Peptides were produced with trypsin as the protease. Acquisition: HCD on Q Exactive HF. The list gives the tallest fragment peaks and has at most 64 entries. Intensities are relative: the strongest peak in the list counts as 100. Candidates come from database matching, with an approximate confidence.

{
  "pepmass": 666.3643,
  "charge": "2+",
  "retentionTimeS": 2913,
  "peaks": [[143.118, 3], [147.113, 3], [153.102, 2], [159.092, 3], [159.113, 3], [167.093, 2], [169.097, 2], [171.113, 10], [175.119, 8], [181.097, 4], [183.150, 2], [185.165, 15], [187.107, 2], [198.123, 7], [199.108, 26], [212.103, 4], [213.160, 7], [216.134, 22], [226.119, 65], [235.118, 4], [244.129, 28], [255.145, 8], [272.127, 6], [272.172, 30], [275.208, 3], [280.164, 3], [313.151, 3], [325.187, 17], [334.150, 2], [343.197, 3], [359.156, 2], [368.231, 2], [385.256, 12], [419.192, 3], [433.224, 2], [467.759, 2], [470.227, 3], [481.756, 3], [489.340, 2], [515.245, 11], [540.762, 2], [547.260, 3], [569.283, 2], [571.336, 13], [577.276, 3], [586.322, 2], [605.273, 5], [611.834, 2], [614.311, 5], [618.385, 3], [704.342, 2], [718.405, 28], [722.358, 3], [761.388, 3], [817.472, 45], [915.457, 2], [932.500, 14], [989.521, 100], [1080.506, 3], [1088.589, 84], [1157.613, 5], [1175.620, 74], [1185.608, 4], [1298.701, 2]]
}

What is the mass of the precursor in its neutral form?
First m/z − 1.00728, then × 2: 1330.714 Da.

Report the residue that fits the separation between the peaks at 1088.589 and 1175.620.
Observed difference: 87.031. Matching residue: serine (S). Residue mass: 87.032.

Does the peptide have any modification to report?
Yes (carbamidomethylation on the N-terminus).

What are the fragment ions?
m/z 175.119: y1 +R
m/z 272.172: y2 +P
m/z 385.256: y3 +I
m/z 571.336: y4 +W
m/z 718.405: y5 +F
m/z 817.472: y6 +V
m/z 932.500: y7 +D
m/z 989.521: y8 +G
m/z 1088.589: y9 +V
m/z 1175.620: y10 +S
m/z 244.129: b2 +(+57.02)-VS
m/z 343.197: b3 +V
m/z 515.245: b5 +GD
m/z 614.311: b6 +V
m/z 761.388: b7 +F
m/z 255.145: y2-NH3
m/z 368.231: y3-NH3
m/z 226.119: b2-H2O
m/z 325.187: b3-H2O
m/z 216.134: a2
m/z 586.322: a6
m/z 159.113: internal SV-CO
m/z 169.097: internal SV-H2O
m/z 187.107: internal SV
m/z 272.127: internal VGD
m/z 359.156: internal SVGD
m/z 419.192: internal GDVF
m/z 433.224: internal VFW
m/z 159.092: imm W

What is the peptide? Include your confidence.
(+57.02)-VSVGDVFWIPR (prob. 85%); alternatively anything else (prob. 15%)